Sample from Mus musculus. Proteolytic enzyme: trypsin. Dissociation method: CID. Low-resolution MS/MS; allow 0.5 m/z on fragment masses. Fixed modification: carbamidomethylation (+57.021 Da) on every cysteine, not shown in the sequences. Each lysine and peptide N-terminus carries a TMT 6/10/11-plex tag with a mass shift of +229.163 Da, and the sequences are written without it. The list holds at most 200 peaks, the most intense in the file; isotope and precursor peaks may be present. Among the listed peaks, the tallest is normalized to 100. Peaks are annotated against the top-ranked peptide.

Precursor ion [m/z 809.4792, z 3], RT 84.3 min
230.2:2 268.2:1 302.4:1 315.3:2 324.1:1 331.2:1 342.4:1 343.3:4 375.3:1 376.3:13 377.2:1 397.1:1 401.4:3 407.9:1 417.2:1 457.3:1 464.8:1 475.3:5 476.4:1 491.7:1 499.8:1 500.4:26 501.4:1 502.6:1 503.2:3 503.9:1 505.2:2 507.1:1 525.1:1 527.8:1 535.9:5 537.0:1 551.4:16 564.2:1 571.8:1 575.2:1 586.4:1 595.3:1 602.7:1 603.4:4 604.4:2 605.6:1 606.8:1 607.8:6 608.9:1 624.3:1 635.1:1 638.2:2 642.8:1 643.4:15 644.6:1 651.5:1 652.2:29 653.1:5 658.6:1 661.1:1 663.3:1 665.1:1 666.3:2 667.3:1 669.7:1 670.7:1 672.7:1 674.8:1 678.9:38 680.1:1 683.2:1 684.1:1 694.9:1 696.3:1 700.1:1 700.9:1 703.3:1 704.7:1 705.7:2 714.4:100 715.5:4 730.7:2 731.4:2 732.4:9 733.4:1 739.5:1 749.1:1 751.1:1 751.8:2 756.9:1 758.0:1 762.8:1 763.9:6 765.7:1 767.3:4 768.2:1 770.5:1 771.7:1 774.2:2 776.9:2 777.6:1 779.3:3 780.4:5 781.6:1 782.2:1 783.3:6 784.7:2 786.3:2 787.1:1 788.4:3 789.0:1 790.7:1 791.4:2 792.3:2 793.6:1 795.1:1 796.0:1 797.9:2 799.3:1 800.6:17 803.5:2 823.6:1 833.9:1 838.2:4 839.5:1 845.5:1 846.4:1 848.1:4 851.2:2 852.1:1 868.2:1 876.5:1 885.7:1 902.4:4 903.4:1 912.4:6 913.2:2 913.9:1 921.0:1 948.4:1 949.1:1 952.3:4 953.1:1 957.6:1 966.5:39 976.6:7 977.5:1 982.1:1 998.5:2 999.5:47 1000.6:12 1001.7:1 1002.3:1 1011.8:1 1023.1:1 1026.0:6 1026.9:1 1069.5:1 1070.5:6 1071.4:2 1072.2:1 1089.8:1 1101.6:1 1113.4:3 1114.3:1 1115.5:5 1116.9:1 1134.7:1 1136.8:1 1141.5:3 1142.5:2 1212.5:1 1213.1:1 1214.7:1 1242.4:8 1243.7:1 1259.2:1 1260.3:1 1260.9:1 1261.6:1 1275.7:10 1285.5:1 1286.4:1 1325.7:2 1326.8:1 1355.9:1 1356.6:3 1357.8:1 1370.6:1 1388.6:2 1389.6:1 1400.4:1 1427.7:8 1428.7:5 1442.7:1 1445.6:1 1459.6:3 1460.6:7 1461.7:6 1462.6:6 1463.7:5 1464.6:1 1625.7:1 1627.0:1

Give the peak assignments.
y_1 +K at 376.3, y_2 +V at 475.3, y_3 +Q at 603.4, y_4 +E at 732.4, y_6 +GL at 902.4, y_7 +P at 999.5, y_7++ at 500.4, y_8 +A at 1070.5, y_8++ at 535.9, y_9 +A at 1141.5, y_11 +LA at 1325.7, b_3++ +KVD at 401.4, b_6++ +NAD at 551.4, b_7++ +L at 607.8, b_8++ +A at 643.4, b_9 +A at 1356.6, b_9++ at 678.9, b_10 +A at 1427.7, b_10++ at 714.4, b_12++ +PG at 791.4, b_13++ +L at 848.1, b_14++ +E at 912.4, b_15++ +Q at 976.6, b_16++ +V at 1026.0, y_1 isotope at 377.2, y_2 isotope at 476.4, y_3 isotope at 604.4, y_4 isotope at 733.4, y_6 isotope at 903.4, y_7 isotope at 1000.6, y_8 isotope at 1071.4, y_9 isotope at 1142.5, y_11 isotope at 1326.8, b_10 isotope at 1428.7

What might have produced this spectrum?
1. KVDNADLAAAPGLEQVK	0.99

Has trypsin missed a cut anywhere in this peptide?
Yes, 1: after K1.

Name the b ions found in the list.
b3, b6, b7, b8, b9, b10, b12, b13, b14, b15 and b16.

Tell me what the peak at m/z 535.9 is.
The peak at m/z 535.9 comes from y_8++, that is, the last 8 residues (APGLEQVK), charge 2+.

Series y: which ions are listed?
y1, y2, y3, y4, y6, y7, y8, y9 and y11.